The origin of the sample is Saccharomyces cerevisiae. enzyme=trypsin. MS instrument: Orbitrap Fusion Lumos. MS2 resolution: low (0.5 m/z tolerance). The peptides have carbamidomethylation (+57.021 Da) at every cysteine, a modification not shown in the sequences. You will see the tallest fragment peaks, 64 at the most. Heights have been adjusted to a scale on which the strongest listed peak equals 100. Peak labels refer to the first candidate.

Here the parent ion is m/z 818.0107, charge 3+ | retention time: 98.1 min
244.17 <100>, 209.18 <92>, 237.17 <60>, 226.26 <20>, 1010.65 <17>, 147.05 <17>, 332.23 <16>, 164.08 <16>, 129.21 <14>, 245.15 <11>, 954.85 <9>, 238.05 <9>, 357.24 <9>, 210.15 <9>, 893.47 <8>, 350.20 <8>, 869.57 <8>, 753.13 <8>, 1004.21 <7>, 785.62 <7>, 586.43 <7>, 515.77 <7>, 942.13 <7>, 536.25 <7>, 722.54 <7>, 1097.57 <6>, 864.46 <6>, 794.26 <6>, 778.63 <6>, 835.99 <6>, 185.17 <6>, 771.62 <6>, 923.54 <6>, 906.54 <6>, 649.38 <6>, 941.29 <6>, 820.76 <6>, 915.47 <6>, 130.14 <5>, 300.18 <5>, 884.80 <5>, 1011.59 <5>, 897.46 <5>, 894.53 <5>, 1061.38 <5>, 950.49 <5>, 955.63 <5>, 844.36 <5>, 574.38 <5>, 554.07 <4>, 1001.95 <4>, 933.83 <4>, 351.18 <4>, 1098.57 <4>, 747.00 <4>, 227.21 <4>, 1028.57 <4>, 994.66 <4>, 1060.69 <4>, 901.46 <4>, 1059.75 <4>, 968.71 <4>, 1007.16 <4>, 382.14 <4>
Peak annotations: 244.17: y2, 209.18: a2, 237.17: b2, 147.05: y1, 332.23: b3-H2O, 357.24: y3, 893.47: b8, 350.20: b3, 869.57: b14(2+), 586.43: y6, 515.77: b9(2+), 536.25: b5, 649.38: b6, 884.80: b15-H3PO4(2+), 894.53: b8 13C, 844.36: y8, 933.83: b15(2+), 1028.57: y10-H3PO4
Candidates, best first:
  HVIADLEDHES[Phospho]S[Phospho]DEEGTALPK, probability 98%
Monoisotopic mass: 2450.9880 Da; Cleavages seen: 12 of 20; Protein match: Vacuolar transporter chaperone 3 complex subunit 3 (VTC3, Q02725); Position in protein: 611-631; Observed mass: 2451.010 Da; Order not fixed by the main ion series: H1-V2, A4-D5, E7-D8, E10-D13, G16-A18